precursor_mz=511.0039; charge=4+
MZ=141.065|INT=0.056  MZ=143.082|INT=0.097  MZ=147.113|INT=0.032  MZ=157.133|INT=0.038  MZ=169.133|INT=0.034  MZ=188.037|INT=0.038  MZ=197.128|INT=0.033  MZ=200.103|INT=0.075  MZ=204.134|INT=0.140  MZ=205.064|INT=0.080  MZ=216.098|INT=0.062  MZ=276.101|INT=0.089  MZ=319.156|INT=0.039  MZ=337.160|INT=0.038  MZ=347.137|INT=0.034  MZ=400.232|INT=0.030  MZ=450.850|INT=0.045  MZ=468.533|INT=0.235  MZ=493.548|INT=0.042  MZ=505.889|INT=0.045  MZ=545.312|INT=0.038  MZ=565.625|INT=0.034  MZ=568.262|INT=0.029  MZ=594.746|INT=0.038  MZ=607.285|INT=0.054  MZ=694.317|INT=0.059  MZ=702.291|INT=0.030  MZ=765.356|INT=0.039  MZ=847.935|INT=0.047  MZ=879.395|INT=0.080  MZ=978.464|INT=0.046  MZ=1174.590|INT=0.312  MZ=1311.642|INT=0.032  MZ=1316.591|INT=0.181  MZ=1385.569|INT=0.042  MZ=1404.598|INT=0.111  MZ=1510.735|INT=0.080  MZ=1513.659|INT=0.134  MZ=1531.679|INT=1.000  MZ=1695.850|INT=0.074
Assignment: AAGM(ox)ALAQHPVVNASC(cam)KDGK
Match probability: 0.99
Also possible: n/a
Modified residues: oxidation on M4 and carbamidomethylation on C16
Backbone bonds with an ion: 14 of 19
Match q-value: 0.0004
Order not fixed by the main ion series: A5-L6, A7-Q8, P10-V11, C16-K17
Matched peaks: y1 = 147.113, y2 = 204.134, y3 = 319.156, y5 = 607.285, y6 = 694.317, y7 = 765.356, y8 = 879.395, y9 = 978.464, y11 = 1174.590, y12 = 1311.642, y14 = 1510.735, y16++ = 847.935, y16+++ = 565.625, b2 = 143.082, b3 = 200.103, b4 = 347.137, int AGM(ox) = 276.101, int AQH = 337.160

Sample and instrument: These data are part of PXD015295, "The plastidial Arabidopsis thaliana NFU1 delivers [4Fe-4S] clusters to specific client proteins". Sample organism: Arabidopsis thaliana. Experimental condition: material: seedlings; time: 14 days; extract: anti-GFP co-immunoprecipitate. Proteins were subjected to digestion with trypsin. Run on Q Exactive. Fragments with a clear isotope pattern were recalculated as singly charged ions.